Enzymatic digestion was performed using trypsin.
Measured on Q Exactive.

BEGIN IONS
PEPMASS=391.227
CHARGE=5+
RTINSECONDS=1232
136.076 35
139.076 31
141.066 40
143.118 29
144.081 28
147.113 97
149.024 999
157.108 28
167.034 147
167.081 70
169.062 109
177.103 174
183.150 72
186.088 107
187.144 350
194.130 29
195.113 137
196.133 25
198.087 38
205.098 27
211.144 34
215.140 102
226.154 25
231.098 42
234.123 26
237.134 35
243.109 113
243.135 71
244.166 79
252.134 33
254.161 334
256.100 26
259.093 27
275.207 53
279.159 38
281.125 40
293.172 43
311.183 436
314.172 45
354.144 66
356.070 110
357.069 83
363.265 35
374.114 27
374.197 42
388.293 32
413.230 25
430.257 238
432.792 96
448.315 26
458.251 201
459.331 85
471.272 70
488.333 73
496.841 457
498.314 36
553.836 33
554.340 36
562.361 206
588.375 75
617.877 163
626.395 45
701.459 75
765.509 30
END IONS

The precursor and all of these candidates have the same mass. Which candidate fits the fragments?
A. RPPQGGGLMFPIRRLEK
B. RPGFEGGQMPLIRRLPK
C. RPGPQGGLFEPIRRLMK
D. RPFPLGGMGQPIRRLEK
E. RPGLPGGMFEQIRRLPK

B - RPGFEGGQMPLIRRLPK. Matched b and y ions stand at 2 for A, 9 for B, 3 for C, 2 for D and 4 for E.

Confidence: confident, 99%
Peak labels: 147.11 y1, 244.17 y2, 448.32 y7++, 496.84 y8++, 562.36 y9++, 626.40 y10++, 254.16 b2, 311.18 b3, 458.25 b4, 226.15 y2-H2O, 765.51 y6-NH3, 488.33 y8-NH3++, 617.88 y10-NH3++, 237.13 b2-NH3, 293.17 b3-H2O, 430.26 a4, 243.11 internal GGQ